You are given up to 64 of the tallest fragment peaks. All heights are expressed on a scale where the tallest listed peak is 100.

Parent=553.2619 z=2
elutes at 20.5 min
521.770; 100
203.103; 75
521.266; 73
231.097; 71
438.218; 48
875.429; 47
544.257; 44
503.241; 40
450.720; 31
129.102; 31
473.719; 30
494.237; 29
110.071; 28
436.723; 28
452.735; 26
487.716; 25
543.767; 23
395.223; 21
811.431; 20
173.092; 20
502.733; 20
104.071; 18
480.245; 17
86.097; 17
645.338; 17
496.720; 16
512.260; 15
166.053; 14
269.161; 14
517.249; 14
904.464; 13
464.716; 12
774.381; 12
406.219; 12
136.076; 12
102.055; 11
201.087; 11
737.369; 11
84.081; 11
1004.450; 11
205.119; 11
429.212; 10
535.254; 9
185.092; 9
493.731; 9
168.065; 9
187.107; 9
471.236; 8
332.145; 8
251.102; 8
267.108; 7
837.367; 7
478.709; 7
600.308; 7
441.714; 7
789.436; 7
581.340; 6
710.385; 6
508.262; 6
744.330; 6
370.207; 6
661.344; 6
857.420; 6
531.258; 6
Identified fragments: 269.161 (y2 +HL); 370.207 (y3 +T); 517.249 (y4 +M[Oxidation]); 645.338 (y5 +K); 774.381 (y6 +E); 875.429 (y7 +T); 438.218 (y7++); 231.097 (b2 +TE); 332.145 (b3 +T); 837.367 (b7); 487.716 (b8++ +H); 581.340 (y5-CH4SO); 710.385 (y6-CH4SO); 811.431 (y7-CH4SO); 857.420 (y7-H2O); 406.219 (y7-CH4SO++); 429.212 (y7-H2O++); 493.731 (y8-H2O++); 478.709 (b8-H2O++); 203.103 (a2); 521.266 (precursor-CH4SO++); 544.257 (precursor-H2O++); 84.081 (Imm-K-NH3); 86.097 (Imm-L/I); 102.055 (Imm-E); 110.071 (Imm-H)
Best match: TETEKM[Oxidation]THL [firm]
Modifications: oxidation on M6 | Theoretical neutral mass: 1104.5121 Da | Precursor mass error: -2.6 ppm | Share of listed intensity explained: 48% | Protein match: Proteasome activator complex subunit 4 (PSME4, Q14997) | Observed mass: 1104.509 Da | Order not shown by the fragments: T1-E2
Further peaks fit a co-eluting peptide: AEDKRHYSV, charge 2, m/z 552.78; its peaks: 201.087 (b2); 205.119 (y2); 600.308 (b5); 661.344 (y5); 737.369 (b6); 789.436 (y6); 904.464 (y7)

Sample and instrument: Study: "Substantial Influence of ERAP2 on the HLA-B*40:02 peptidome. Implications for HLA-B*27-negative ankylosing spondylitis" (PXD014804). Organism(s): Homo sapiens. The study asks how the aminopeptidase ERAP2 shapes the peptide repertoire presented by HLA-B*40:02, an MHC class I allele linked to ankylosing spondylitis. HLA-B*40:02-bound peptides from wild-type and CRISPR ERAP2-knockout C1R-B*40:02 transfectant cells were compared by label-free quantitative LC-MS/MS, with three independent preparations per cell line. Sample conditions: strain: HMy2.C1R transfected with HLA-B*40:02; material: B lymphoblastoid cells; extract: HLA class I-bound peptides (W6/32 immunoaffinity, acid elution). Was there a digestion step? No, the peptides were measured without protease treatment. Peptides were fragmented with HCD and the spectra were recorded on Q Exactive.